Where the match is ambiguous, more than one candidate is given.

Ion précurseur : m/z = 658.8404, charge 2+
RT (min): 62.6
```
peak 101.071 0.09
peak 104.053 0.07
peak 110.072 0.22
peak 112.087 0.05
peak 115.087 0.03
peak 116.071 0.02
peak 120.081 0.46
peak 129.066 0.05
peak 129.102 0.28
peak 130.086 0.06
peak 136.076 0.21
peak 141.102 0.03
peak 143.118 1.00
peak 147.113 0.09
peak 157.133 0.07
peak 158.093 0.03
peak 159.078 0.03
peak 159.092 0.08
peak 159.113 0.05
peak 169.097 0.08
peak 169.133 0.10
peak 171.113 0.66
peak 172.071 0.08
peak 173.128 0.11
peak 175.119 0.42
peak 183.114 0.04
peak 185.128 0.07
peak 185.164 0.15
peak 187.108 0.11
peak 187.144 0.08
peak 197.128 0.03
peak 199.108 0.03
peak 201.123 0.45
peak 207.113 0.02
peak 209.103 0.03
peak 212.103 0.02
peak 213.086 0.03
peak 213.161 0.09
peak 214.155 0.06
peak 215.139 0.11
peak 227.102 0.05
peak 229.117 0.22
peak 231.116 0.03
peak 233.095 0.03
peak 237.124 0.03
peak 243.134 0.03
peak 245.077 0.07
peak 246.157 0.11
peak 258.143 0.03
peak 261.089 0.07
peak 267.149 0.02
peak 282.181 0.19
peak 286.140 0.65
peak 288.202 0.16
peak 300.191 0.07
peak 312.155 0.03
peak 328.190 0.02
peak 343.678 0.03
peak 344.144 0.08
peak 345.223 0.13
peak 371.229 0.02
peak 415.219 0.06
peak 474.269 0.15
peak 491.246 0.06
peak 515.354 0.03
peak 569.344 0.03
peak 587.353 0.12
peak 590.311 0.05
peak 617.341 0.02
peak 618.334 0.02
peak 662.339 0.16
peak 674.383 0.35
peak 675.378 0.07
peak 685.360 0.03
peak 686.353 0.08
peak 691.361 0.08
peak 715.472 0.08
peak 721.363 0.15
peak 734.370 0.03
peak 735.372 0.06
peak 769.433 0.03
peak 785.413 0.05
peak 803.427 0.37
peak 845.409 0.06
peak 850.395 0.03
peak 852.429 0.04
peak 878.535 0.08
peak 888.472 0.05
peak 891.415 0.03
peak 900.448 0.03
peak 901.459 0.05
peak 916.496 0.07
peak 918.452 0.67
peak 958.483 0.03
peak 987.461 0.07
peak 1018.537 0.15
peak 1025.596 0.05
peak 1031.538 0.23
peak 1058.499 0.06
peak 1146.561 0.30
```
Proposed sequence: GLDLDESLEVAR 0.99
Monoisotopic mass: 1315.6620 Da
Bond coverage: 10 of 11
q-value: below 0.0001
Protein match: Oxidoreductase, FAD/FMN-binding (MXAN_3389, Q1D6Y7)
Organism: Myxococcus xanthus
Measured neutral mass: 1315.666 Da
Labelled peaks:
112.087,Imm-R-NH3
143.118,a2
158.093,y1-NH3
171.113,b2
173.128,internal SL-CO
175.119,y1
183.114,internal SL-H2O
201.123,internal SL
215.139,internal LE-CO
229.117,internal LD
243.134,internal LE
245.077,internal DE
246.157,y2
258.143,a3
286.140,b3
344.144,internal DLD
345.223,y3
474.269,y4
569.344,y5-H2O
587.353,y5
674.383,y6
785.413,y7-H2O
803.427,y7
900.448,y8-H2O
918.452,y8
1031.538,y9
1146.561,y10

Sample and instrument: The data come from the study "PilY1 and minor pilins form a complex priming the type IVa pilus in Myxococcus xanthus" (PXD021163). Derived from Myxococcus xanthus DK 1622. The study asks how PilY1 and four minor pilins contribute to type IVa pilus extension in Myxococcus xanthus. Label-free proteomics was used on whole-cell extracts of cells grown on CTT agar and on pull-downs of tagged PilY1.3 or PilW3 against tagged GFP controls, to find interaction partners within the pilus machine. Sample details: strain: DK1622 derivative. Protease used: trypsin. These spectra were measured on Q Exactive.